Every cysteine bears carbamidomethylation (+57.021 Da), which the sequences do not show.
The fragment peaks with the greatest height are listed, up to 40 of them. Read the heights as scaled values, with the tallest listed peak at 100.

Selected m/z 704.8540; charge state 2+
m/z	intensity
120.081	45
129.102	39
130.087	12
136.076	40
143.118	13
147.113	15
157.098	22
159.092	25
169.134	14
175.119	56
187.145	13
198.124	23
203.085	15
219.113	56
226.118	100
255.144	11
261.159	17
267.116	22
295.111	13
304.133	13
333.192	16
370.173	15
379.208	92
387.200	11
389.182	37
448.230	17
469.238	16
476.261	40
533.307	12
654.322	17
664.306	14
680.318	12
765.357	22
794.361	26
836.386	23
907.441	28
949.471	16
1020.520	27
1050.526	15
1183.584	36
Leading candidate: PQYLINWDGFR [99%]
Mass error: -0.1 ppm
Source protein: 2',3'-cyclic-nucleotide 2'-phosphodiesterase/3'-nucleotidase (cpdB, B4F2Y1)
Protein positions: 477-487
Peak annotations:
226.118,b2
379.208,y3
175.119,y1
120.081,imm F
136.076,imm Y
389.182,b3
1183.584,y9
907.441,y7
1020.520,y8
794.361,y6
159.092,imm W
198.124,a2
680.318,y5

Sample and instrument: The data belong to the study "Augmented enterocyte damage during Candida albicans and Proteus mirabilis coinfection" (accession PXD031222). The study's record names Candida albicans and Proteus mirabilis HI4320. Sample details: strain: HI4320; medium: KBM cell culture medium; treatment: none (unconditioned medium); time: 5 h. The digest was prepared with trypsin. Instrument: Q Exactive HF.